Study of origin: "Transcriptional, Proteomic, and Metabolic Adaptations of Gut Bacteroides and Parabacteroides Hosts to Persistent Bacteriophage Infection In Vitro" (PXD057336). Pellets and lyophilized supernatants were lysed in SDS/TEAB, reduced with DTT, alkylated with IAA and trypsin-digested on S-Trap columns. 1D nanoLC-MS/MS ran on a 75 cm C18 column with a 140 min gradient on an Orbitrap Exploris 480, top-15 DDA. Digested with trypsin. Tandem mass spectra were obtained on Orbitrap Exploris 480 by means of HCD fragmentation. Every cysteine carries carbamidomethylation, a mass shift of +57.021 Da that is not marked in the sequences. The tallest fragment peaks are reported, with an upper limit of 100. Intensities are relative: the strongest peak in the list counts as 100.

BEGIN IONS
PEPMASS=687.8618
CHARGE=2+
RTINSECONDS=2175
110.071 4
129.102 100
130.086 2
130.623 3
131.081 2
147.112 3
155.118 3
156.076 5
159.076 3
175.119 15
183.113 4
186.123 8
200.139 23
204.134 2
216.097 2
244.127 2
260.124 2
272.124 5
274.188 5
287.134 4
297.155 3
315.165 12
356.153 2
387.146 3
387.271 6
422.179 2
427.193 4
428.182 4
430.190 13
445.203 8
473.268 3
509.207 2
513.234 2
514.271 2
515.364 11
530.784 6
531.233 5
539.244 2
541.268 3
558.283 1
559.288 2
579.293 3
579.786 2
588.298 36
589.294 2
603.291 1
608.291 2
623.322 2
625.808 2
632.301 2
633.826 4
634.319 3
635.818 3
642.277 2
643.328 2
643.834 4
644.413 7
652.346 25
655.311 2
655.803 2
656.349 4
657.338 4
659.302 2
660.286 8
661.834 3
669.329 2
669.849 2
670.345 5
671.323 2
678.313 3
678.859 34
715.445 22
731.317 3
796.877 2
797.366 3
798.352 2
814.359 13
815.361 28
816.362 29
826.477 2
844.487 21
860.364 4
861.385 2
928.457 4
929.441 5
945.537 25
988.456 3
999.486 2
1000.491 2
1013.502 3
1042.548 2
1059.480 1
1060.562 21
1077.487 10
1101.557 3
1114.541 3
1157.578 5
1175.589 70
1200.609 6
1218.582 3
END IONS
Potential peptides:
1) AKDDTEAEKLVR 99%
Modifications: none
Monoisotopic mass: 1373.7151 Da
Precursor error: -4.4 ppm
Matched intensity: 54%
Bonds covered: 11 of 11
Taxon: Bacteroides intestinalis
Observed mass: 1373.709 Da
Order taken from the database: none
Peak assignments: y1 175.119, b2-NH3 183.113, b2 200.139, int(KD) 244.127, y2 274.188, b3-H2O 297.155, b3 315.165, y3 387.271, b4 430.190, y8++ 473.268, b5-H2O 513.234, y4 515.364, y9++ 530.784, y10-H2O++ 579.293, y10-NH3++ 579.786, y10++ 588.298, b6-H2O 642.277, y11-NH3++ 643.834, y5 644.413, y11++ 652.346, b6 660.286, p-H2O++ 678.859, y6 715.445, b7 731.317, y7-H2O 826.477, y7 844.487, b8 860.364, y8 945.537, b9 988.456, y9-H2O 1042.548, y9 1060.562, y10-H2O 1157.578, y10 1175.589, b11 1200.609